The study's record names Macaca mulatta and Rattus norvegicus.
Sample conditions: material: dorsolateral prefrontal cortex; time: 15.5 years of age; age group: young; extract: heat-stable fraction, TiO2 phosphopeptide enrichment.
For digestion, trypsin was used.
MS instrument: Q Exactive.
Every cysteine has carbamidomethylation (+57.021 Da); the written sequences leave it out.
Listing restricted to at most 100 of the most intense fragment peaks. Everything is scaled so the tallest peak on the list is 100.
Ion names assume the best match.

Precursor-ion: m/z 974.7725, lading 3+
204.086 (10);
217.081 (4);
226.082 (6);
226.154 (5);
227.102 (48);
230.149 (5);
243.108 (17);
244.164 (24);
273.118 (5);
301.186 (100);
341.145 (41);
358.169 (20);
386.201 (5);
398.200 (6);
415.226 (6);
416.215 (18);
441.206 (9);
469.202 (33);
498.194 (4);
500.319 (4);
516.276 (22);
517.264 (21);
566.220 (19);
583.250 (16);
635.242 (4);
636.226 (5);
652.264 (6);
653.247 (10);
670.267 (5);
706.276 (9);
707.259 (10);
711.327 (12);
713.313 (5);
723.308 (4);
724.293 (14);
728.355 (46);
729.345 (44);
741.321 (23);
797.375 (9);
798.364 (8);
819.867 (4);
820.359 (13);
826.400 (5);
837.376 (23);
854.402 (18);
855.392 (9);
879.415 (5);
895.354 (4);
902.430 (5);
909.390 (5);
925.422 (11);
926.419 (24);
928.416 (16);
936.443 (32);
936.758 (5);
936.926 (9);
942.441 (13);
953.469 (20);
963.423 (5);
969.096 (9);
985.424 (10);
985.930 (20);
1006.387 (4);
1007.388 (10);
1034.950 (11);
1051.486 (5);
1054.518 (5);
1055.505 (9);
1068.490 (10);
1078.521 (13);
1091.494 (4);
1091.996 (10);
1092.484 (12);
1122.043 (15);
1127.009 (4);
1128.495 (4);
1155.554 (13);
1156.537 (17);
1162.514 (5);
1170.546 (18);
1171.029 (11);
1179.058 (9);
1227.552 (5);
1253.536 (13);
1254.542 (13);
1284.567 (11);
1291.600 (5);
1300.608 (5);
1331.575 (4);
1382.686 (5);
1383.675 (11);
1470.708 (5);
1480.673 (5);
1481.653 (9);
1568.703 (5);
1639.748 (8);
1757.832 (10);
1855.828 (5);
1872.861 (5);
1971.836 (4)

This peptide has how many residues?
28 residues long.

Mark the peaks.
244.164 [y(2) +PK], 301.186 [y(3) +G], 415.226 [y(4) +N], 516.276 [y(5) +T], 728.355 [y(7) +PD], 895.354 [y(8) +S[+79.9663]], 1253.536 [y(11) +TKE], 1480.673 [y(14) +GGL], 819.867 [y(16)++ +AS], 985.424 [y(19)++ +DTD], 1034.950 [y(20)++ +V], 1091.494 [y(21)++ +L], 1127.009 [y(22)++ +A], 1170.546 [y(23)++ +S], 1227.552 [y(24)++ +N], 1291.600 [y(25)++ +Q], 227.102 [b(2) +PE], 341.145 [b(3) +N], 469.202 [b(4) +Q], 583.250 [b(5) +N], 670.267 [b(6) +S], 741.321 [b(7) +A], 854.402 [b(8) +L], 953.469 [b(9) +V], 1068.490 [b(10) +D], 1284.567 [b(12) +TD], 1254.542 [b(24)++], 226.154 [y(2)-H2O], 398.200 [y(4)-NH3], 711.327 [y(7)-NH3], 797.375 [y(8)-H3PO4], 926.419 [y(9)-H3PO4], 1006.387 [y(9)-H2O], 1054.518 [y(10)-H3PO4], 1155.554 [y(11)-H3PO4], 1382.686 [y(14)-H3PO4], 566.220 [b(5)-NH3], 652.264 [b(6)-H2O], 653.247 [b(6)-NH3], 723.308 [b(7)-H2O], 724.293 [b(7)-NH3], 837.376 [b(8)-NH3], 936.443 [b(9)-NH3], 1481.653 [b(15)-H2O], 1331.575 [b(26)-NH3++], 441.206 [a(4)], 826.400 [a(8)], 969.096 [parent-NH3+++], 217.081 [internal-DT], 230.149 [internal-TK], 243.108 [internal-NQ], 273.118 [internal-NSA], 386.201 [internal-NSAL], 985.930 [y(19)++ 13C], 1091.996 [y(21)++ 13C]

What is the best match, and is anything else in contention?
PENQNSALVDTDASGGLTKES[+79.9663]PDTNGPK (high, 99%)

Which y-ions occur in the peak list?
y2, y3, y4, y5, y7, y8, y11, y14, y16, y19, y20, y21, y22, y23, y24 and y25.

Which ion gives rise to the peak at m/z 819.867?
The peak at m/z 819.867 is assigned to y(16)++, which represents the last 16 residues (ASGGLTKESPDTNGPK), charge 2+.

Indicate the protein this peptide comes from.
A-kinase anchoring protein 12 (AKAP12, F7FKM0, Macaca mulatta), residues 1708 to 1735 (other genes whose proteins hold it: 1).

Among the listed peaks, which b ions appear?
b2, b3, b4, b5, b6, b7, b8, b9, b10, b12 and b24.